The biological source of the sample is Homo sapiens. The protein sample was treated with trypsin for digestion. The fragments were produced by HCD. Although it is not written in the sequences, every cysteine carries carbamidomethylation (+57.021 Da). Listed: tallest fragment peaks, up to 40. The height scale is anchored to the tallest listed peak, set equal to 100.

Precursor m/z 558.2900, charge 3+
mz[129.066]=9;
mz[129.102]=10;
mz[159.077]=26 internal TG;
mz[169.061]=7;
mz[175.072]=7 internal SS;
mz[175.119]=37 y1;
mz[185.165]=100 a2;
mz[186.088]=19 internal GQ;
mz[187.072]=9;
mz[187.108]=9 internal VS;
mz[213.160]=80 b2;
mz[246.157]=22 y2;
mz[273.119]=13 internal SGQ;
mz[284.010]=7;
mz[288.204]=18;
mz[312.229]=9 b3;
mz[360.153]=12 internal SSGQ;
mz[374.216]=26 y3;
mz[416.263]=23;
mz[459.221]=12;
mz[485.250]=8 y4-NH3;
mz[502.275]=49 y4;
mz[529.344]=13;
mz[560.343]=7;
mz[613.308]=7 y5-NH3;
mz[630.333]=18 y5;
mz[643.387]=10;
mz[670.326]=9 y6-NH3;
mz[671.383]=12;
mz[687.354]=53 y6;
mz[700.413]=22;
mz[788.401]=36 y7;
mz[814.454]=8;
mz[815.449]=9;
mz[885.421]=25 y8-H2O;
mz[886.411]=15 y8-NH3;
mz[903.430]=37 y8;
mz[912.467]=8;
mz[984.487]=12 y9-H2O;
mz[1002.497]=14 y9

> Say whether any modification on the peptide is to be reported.
The answer is no.

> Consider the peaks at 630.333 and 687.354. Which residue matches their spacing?
Gap of 57.021 observed, consistent with residue mass 57.021 for glycine (G).

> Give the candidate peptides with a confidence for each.
  VLVSSGQVDTGQQQAR	90%